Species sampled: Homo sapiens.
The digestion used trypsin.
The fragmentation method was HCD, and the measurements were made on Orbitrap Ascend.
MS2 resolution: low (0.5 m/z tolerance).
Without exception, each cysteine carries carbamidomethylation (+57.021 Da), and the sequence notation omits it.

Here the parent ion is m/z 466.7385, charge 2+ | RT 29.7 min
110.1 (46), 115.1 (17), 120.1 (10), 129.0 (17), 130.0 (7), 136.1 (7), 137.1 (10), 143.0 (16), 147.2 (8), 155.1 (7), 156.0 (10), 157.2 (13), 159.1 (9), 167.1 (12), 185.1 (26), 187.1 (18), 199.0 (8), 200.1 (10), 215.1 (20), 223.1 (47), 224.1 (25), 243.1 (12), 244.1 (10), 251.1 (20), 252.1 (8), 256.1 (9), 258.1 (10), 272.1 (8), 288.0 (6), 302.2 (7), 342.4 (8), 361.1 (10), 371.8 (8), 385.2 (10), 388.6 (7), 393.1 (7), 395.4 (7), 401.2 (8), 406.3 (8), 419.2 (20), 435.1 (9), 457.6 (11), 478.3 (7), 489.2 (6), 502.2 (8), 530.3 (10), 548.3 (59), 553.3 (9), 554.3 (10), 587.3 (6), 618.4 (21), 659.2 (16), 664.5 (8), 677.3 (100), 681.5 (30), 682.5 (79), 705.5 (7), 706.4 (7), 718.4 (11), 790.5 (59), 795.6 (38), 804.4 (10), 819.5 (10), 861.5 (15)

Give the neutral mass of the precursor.
By the relation M = (m/z − 1.00728) × 2, M is 931.462 Da.

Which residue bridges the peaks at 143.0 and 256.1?
Gap: 113.1 | Match: leucine or isoleucine (L/I) | Residue mass: 113.1

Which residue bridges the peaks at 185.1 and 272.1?
A difference of 87.0 is observed; it matches serine (S), residue mass 87.0.

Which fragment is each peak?
a2 at 115.1, imm(F) at 120.1, b2 at 143.0, y1-H2O at 167.1, y1 at 185.1, b3 at 256.1, y2 at 272.1, b4 at 385.2, y3-H2O at 401.2, y3 at 419.2, prec-H2O(2+) at 457.6, y4-H2O at 530.3, y4 at 548.3, y5 at 677.3, y6 at 790.5, y7 at 861.5

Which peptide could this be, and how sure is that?
1) AALEEFSR[Label:13C(6)15N(4)] | 99%